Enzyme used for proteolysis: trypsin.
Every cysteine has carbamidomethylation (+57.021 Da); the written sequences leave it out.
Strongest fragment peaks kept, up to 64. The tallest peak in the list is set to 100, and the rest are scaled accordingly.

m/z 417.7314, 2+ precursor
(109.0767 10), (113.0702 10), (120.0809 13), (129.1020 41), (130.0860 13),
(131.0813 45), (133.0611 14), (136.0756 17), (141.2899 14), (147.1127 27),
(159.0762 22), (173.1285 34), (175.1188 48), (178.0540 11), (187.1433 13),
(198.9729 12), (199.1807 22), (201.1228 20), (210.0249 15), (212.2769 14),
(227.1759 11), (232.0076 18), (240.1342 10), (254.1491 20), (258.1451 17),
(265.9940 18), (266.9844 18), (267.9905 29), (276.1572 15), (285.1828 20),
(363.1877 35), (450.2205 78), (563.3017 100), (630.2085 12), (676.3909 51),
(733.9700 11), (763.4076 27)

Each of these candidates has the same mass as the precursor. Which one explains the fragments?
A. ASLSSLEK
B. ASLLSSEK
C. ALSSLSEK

Option B.

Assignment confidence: near certain
Ion assignments: 147.1127 [y1+]; 276.1572 [y2+]; 363.1877 [y3+]; 450.2205 [y4+]; 563.3017 [y5+]; 676.3909 [y6+]; 763.4076 [y7+]; 159.0762 [b2+]; 129.1020 [y1-H2O+]; 130.0860 [y1-NH3+]; 258.1451 [y2-H2O+]; 254.1491 [b3-H2O+]; 131.0813 [a2+]; 173.1285 [SL-CO internal]; 199.1807 [LL-CO internal]; 201.1228 [SL internal]; 227.1759 [LL internal]